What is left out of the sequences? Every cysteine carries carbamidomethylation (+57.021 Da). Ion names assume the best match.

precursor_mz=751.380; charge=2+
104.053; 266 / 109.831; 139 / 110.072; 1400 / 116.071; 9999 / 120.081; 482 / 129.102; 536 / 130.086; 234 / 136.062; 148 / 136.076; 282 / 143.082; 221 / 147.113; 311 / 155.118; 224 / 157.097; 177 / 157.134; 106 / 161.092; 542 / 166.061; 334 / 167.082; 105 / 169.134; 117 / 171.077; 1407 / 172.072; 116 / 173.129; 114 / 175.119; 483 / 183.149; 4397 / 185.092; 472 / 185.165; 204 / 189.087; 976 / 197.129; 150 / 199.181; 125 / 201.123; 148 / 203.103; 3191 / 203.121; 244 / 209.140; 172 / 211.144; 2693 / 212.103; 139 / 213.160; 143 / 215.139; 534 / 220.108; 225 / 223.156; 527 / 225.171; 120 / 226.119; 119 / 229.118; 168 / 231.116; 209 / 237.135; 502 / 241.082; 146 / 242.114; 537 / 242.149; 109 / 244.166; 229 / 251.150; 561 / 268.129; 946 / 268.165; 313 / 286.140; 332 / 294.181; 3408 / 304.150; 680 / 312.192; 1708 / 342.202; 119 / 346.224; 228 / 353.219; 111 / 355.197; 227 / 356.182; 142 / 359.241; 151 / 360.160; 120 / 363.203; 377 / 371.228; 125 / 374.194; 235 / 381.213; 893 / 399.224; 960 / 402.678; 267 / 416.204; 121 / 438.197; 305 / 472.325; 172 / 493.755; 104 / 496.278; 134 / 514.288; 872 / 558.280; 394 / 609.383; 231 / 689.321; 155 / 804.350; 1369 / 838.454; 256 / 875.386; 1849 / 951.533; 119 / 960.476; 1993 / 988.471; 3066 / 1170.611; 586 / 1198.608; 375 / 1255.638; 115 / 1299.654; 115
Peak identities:
m/z 116.07: y1 +P
m/z 203.10: y2 +S
m/z 304.15: y3 +T
m/z 514.29: y5 +PI
m/z 558.28: b4
m/z 689.32: b5 +M
m/z 804.35: b6 +D
m/z 402.68: b6^2
m/z 875.39: b7 +A
m/z 438.20: b7^2
m/z 988.47: b8 +I
m/z 1198.61: b10 +PI
m/z 1299.65: b11 +T
m/z 185.09: y2-H2O
m/z 286.14: y3-H2O
m/z 399.22: y4-H2O
m/z 496.28: y5-H2O
m/z 960.48: a8
m/z 1170.61: a10
m/z 161.09: int(TS-CO)
m/z 171.08: int(TS-H2O)
m/z 183.15: int(IP-CO)
m/z 189.09: int(TS)
m/z 197.13: int(IT-H2O)
m/z 211.14: int(IP)
m/z 215.14: int(IT)
m/z 294.18: int(PIT-H2O)
m/z 312.19: int(PIT)
m/z 104.05: M immonium
Top candidate: RICQMDAIPITSP
Confidence: secure, 99%
Modified residues: only the fixed ones
Chemical formula: C63H108N18O20S2
Calculated monoisotopic mass: 1500.7429 Da
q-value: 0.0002
Precursor neutral mass: 1500.745 Da
Order taken from the database: R1-Q4, P9-I10

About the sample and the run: enzyme=trypsin. Fragmentation: HCD; instrument: Q Exactive.